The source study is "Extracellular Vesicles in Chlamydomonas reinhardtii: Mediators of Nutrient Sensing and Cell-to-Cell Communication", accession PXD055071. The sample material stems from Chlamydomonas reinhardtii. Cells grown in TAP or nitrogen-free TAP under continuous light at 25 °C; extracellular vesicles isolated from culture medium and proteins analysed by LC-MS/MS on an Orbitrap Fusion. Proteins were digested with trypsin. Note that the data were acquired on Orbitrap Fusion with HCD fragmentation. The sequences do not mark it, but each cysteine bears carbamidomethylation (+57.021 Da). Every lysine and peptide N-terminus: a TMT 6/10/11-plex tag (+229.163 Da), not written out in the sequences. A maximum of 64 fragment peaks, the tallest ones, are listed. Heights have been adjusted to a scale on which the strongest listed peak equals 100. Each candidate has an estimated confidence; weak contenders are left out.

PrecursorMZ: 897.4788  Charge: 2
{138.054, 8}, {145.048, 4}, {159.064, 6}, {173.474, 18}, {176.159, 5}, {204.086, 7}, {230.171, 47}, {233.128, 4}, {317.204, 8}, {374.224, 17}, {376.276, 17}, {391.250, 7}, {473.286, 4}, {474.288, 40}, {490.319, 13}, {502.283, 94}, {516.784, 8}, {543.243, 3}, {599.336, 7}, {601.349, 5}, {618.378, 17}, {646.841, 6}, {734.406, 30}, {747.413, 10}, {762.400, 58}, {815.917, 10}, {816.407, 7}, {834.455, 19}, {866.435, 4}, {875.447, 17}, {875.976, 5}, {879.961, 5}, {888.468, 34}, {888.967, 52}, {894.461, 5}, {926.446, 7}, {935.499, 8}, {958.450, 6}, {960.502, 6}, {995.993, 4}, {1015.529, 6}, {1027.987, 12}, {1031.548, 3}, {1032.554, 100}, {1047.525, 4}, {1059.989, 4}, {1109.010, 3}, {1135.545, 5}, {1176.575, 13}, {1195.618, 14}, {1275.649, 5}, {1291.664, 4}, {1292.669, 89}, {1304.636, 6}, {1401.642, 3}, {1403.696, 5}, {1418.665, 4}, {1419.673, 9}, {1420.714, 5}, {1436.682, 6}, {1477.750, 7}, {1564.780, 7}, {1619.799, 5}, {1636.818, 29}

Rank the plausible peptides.
SGQPYPTSEQNK
Probability correct: 99%
Alternatives: nothing close

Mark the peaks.
tag ion = 230.171, b1 = 317.204, b2 = 374.224, y1 = 376.276, a3 = 474.288, y2 = 490.319, b3 = 502.283, y7 2+ = 516.784, int. PTSEQ = 543.243, b4 = 599.336, y3-NH3 = 601.349, y3 = 618.378, y9 2+ = 646.841, a5 = 734.406, y4 = 747.413, b5 = 762.400, y5 = 834.455, p-H2O 2+ = 888.468, p-NH3 2+ = 888.967, y6 = 935.499, b7 = 960.502, y7-NH3 = 1015.529, y7 = 1032.554, b8 = 1047.525, b9 = 1176.575, y8 = 1195.618, y9-NH3 = 1275.649, y9 = 1292.669, b10 = 1304.636, b11-NH3 = 1401.642, y10-NH3 = 1403.696, b11 = 1418.665, y11 = 1477.750

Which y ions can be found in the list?
y1, y2, y3, y4, y5, y6, y7, y8, y9 and y11.

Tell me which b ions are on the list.
b1, b2, b3, b4, b5, b7, b8, b9, b10 and b11.